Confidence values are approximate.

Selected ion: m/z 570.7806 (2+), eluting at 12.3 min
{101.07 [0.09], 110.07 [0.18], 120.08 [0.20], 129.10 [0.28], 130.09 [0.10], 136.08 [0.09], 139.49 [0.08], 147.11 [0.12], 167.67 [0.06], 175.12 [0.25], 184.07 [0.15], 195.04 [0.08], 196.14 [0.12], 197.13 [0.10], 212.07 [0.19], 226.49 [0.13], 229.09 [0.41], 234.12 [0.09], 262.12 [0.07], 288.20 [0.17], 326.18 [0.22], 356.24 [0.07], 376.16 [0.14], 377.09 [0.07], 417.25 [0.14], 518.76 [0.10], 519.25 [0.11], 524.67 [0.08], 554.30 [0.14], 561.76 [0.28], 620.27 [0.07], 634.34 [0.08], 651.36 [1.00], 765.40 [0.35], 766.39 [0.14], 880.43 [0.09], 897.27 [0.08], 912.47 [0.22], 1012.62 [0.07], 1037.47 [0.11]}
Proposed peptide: NNFNPHEIR
Match probability: 0.99
Runners-up: none close
Chemical formula: C49H73N17O15
Monoisotopic mass: 1139.5472 Da
Precursor mass error: -0.5 ppm
Matched intensity: 59%
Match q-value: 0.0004
From protein: Mediator of replication checkpoint protein 1 (MRC1, P25588)
Protein's organism: Saccharomyces cerevisiae
Measured neutral mass: 1139.547 Da
Labelled peaks:
ion	m/z
imm H	110.07
imm F	120.08
y1	175.12
b2-17	212.07
b2	229.09
internal NF-28	234.12
internal NF	262.12
y2	288.20
y5^2+	326.18
b3	376.16
y3	417.25
y4	554.30
y5-17	634.34
y5	651.36
y6	765.40
y7	912.47

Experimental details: Species of origin: Saccharomyces cerevisiae. The study asks which proteins partner with the F-box protein Dia2 of the SCF-Dia2 ubiquitin ligase in budding yeast, and which partners depend on the Dia2 TPR domain. Protein A-tagged Dia2 or Dia2∆TPR was immunoprecipitated from S-phase cell extracts. Controls were TAP tag alone and TAP-tagged Sld5 of the CMG helicase. Conditions of this sample: strain: W303 background; material: cell extract immunoprecipitate; time: mid S-phase; extract: IgG immunoprecipitation, gel lane cut into 40 slices. Protease used: trypsin. Instrument | Orbitrap Exploris 480.